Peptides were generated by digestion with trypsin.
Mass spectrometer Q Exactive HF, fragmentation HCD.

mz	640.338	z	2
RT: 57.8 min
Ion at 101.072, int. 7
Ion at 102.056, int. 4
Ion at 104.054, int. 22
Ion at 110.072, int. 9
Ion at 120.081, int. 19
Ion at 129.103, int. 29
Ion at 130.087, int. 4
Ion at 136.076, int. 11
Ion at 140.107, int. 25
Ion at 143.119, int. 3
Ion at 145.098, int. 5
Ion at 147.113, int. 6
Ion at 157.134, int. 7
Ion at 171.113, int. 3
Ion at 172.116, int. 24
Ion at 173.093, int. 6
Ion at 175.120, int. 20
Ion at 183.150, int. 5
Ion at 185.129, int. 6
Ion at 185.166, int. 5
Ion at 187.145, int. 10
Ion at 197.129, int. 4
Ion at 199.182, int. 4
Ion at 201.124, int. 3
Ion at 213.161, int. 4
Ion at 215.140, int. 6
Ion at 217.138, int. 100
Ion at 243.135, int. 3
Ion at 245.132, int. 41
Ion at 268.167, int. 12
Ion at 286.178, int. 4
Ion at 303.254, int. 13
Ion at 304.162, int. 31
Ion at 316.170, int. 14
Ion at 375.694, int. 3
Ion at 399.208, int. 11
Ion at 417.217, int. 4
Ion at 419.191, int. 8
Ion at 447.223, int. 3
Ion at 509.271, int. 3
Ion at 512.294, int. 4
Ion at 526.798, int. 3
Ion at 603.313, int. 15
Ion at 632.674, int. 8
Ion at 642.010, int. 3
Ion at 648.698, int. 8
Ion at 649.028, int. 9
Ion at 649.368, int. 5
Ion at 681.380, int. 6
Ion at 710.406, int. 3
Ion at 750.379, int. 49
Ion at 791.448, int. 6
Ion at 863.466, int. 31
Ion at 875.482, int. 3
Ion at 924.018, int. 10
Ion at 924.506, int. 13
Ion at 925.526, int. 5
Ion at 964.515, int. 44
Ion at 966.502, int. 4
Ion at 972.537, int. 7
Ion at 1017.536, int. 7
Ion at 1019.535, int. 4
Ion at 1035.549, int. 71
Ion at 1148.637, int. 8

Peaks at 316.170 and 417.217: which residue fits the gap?
Gap of 101.047 observed, consistent with residue mass 101.048 for threonine (T).

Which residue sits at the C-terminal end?
It is arginine (R).

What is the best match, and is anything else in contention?
MLATLFK(prop)DER [highly likely, 90%]

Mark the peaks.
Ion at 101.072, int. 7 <?>
Ion at 102.056, int. 4 <immonium E>
Ion at 104.054, int. 22 <immonium M>
Ion at 110.072, int. 9 <?>
Ion at 120.081, int. 19 <immonium F>
Ion at 129.103, int. 29 <?>
Ion at 130.087, int. 4 <?>
Ion at 136.076, int. 11 <?>
Ion at 140.107, int. 25 <?>
Ion at 143.119, int. 3 <?>
Ion at 145.098, int. 5 <internal AT-CO>
Ion at 147.113, int. 6 <?>
Ion at 157.134, int. 7 <internal LA-CO>
Ion at 171.113, int. 3 <?>
Ion at 172.116, int. 24 <?>
Ion at 173.093, int. 6 <internal AT>
Ion at 175.120, int. 20 <y1>
Ion at 183.150, int. 5 <?>
Ion at 185.129, int. 6 <internal LA>
Ion at 185.166, int. 5 <?>
Ion at 187.145, int. 10 <internal TL-CO>
Ion at 197.129, int. 4 <internal TL-H2O>
Ion at 199.182, int. 4 <?>
Ion at 201.124, int. 3 <?>
Ion at 213.161, int. 4 <?>
Ion at 215.140, int. 6 <internal TL>
Ion at 217.138, int. 100 <a2>
Ion at 243.135, int. 3 <?>
Ion at 245.132, int. 41 <b2>
Ion at 268.167, int. 12 <internal LAT-H2O>
Ion at 286.178, int. 4 <internal LAT>
Ion at 303.254, int. 13 <?>
Ion at 304.162, int. 31 <y2>
Ion at 316.170, int. 14 <b3>
Ion at 375.694, int. 3 <y5^2+>
Ion at 399.208, int. 11 <b4-H2O>
Ion at 417.217, int. 4 <b4>
Ion at 419.191, int. 8 <y3>
Ion at 447.223, int. 3 <internal FK(prop)D>
Ion at 509.271, int. 3 <y8-H2O^2+>
Ion at 512.294, int. 4 <b5-H2O>
Ion at 526.798, int. 3 <?>
Ion at 603.313, int. 15 <y4>
Ion at 632.674, int. 8 <?>
Ion at 642.010, int. 3 <?>
Ion at 648.698, int. 8 <?>
Ion at 649.028, int. 9 <?>
Ion at 649.368, int. 5 <?>
Ion at 681.380, int. 6 <?>
Ion at 710.406, int. 3 <?>
Ion at 750.379, int. 49 <y5>
Ion at 791.448, int. 6 <?>
Ion at 863.466, int. 31 <y6>
Ion at 875.482, int. 3 <?>
Ion at 924.018, int. 10 <?>
Ion at 924.506, int. 13 <?>
Ion at 925.526, int. 5 <?>
Ion at 964.515, int. 44 <y7>
Ion at 966.502, int. 4 <?>
Ion at 972.537, int. 7 <?>
Ion at 1017.536, int. 7 <y8-H2O>
Ion at 1019.535, int. 4 <?>
Ion at 1035.549, int. 71 <y8>
Ion at 1148.637, int. 8 <y9>

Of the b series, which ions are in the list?
b2, b3 and b4.

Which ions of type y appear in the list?
y1, y2, y3, y4, y5, y6, y7, y8 and y9.

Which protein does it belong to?
COP9 signalosome complex subunit 4 (COPS4, Q9BT78), residues 245 to 254.

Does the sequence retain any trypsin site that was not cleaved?
No missed sites.